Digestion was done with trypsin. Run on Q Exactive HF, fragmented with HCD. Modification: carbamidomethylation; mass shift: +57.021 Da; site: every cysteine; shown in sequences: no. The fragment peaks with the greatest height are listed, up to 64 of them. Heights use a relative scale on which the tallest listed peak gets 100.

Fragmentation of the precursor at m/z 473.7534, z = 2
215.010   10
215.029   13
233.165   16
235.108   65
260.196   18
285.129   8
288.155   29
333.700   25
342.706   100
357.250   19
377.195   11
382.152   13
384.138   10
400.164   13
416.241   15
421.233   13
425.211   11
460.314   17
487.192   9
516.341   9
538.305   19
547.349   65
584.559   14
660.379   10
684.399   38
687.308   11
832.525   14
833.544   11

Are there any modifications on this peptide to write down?
Yes; lactylation on K5.

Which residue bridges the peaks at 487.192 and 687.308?
Here the gap is 200.116, a match for lysine (K) with lactylation with its residue mass of 200.116.

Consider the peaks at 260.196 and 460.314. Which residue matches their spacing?
Spacing 200.118 -> lysine (K) with lactylation, residue mass 200.116.

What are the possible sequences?
- DFHSK[+72.0211]LK [90%]

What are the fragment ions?
y5++ at 342.706 | y4+ at 547.349 | a2+ at 235.108 | y5+ at 684.399 | internal SK[+72.0211] at 288.155 | y5-H2O++ at 333.700 | y2+ at 260.196 | y3+ at 460.314 | y6++ at 416.241 | b3+ at 400.164 | b3-H2O+ at 382.152 | b5+ at 687.308 | b4+ at 487.192

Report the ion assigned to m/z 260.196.
The m/z 260.196 peak is y2+, meaning the last 2 residues (LK), charge 1+.

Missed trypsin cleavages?
No missed cleavages.

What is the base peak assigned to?
That's y5++ at m/z 342.706, in other words the last 5 residues (HSKLK), charge 2+.

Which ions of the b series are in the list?
b3, b4 and b5.